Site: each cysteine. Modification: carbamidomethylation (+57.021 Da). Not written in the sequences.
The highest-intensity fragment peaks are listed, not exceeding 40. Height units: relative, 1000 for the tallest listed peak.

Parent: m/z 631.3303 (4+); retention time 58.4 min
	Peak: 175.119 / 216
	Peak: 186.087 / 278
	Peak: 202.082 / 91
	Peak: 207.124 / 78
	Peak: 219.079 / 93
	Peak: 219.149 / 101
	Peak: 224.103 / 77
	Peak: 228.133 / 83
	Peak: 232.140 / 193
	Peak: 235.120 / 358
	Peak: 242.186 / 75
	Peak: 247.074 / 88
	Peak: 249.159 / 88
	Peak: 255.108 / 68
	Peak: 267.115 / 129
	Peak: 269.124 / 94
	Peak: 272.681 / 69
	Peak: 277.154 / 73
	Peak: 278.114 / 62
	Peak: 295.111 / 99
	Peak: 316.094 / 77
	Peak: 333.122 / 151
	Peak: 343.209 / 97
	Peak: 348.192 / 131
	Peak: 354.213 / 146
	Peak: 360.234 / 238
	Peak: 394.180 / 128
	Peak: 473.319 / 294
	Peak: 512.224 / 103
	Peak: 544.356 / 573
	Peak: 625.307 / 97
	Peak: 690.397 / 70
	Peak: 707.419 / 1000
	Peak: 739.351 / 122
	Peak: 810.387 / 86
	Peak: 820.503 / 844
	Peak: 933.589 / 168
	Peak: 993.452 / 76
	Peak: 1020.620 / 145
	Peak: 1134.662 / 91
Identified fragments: 175.119 -> y1 | 186.087 -> b2 | 202.082 -> NS internal | 207.124 -> PH-CO internal | 219.079 -> AM(ox) internal | 228.133 -> NL internal | 232.140 -> y2 | 235.120 -> PH internal | 242.186 -> LK internal | 249.159 -> IY-CO internal | 267.115 -> M(ox)F-CO internal | 269.124 -> b3-CH4SO | 272.681 -> y5++ | 277.154 -> IY internal | 278.114 -> YN internal | 295.111 -> M(ox)F internal | 316.094 -> b3-NH3 | 333.122 -> b3 | 343.209 -> y3-NH3 | 348.192 -> IYA internal | 354.213 -> y6++ | 360.234 -> y3 | 394.180 -> M(ox)FV internal | 473.319 -> y4 | 512.224 -> PHYN internal | 544.356 -> y5 | 625.307 -> PHYNL internal | 690.397 -> y6-NH3 | 707.419 -> y6 | 739.351 -> PHYNLN internal | 820.503 -> y7 | 933.589 -> y8 | 1020.620 -> y9 | 1134.662 -> y10
Candidate: NAM(ox)FVPHYNLNANSIIYALKGR - about even, 50%; else NAM(ox)FVPHYNLNANSILYALKGR - about even, 50%
The sequence fits with Ile and with Leu.
Measured neutral mass: 2521.292 Da

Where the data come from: Enzymatic digestion was performed using trypsin. Fragmentation method: HCD.